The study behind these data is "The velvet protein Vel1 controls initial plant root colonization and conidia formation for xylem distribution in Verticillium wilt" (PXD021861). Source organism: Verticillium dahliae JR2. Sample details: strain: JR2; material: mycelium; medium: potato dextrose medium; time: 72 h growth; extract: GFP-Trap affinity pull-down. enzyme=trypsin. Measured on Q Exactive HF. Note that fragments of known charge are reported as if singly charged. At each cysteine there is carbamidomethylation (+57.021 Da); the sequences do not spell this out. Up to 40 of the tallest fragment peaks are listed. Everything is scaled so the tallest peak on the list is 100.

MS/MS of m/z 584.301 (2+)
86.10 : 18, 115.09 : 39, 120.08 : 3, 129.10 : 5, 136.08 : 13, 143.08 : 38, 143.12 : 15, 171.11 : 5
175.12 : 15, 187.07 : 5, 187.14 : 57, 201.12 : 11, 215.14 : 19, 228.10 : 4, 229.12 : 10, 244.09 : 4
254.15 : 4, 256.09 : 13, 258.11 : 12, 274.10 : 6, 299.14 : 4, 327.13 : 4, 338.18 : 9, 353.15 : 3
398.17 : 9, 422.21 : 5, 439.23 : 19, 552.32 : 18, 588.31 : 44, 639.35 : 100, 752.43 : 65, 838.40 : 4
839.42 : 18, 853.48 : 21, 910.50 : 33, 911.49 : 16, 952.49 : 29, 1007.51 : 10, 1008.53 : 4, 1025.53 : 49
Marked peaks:
175.12: y1
338.18: y2
439.23: y3
552.32: y4
639.35: y5
752.43: y6
853.48: y7
910.50: y8
1025.53: y9
143.08: b2
258.11: b3
422.21: y3-17
1007.51: y9-18
398.17: b5-18
115.09: a2
187.07: int(AD)
187.14: int(TL-28)
201.12: int(LS)
215.14: int(TL)
244.09: int(ADG)
256.09: int(DGT-18)
274.10: int(DGT)
86.10: immonium L/I
136.08: immonium Y
Suggested sequence: AADGTLSITYR [90%]
Chemical formula: C50H82N14O18 | Theoretical neutral mass: 1166.5932 Da | Explained intensity: 77% | Residues the ladder does not order: none